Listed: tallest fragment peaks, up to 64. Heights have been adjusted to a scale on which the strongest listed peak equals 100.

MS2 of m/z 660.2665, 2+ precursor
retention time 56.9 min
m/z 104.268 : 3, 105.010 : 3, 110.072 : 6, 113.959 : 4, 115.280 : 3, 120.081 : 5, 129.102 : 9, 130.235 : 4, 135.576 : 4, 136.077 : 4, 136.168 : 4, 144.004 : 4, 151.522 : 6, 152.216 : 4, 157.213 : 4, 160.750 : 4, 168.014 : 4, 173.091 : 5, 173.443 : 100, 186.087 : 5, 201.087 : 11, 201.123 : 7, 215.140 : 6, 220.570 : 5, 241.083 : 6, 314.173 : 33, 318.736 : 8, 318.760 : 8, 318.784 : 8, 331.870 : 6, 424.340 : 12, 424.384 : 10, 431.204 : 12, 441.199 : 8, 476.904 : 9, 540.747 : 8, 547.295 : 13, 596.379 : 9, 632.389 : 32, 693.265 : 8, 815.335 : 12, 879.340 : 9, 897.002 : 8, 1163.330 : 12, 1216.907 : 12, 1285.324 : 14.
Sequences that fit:
- [Gln->pyro-Glu]-QELSGEDM[Oxidation]HQF, 90%
PTMs: cyclisation to pyroglutamate on the N-terminus and oxidation on M8 | Chemical formula: C55H78N14O22S | Calculated mass: 1318.5136 Da | Explained intensity: 14% | Backbone bonds with an ion: 4 of 10 | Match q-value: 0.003 | From protein: Translin-associated protein X (TSNAX, Q99598) | Protein positions: 106-116 | Taxon: Homo sapiens | Precursor neutral mass: 1318.518 Da | Order not fixed by the main ion series: Q1-E2, L3-S4, G5-E6, D7-M8, H9-F11
Assignments: 431.204 -> y3, 815.335 -> y7-CH4SO, 879.340 -> y7, 693.265 -> y5, 441.199 -> b4, 110.072 -> imm. H, 241.083 -> b2, 120.081 -> imm. F

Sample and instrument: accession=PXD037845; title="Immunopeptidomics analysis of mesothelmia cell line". Species of origin: Homo sapiens. Enzyme: none (no digestion step). Spectra from Orbitrap Fusion.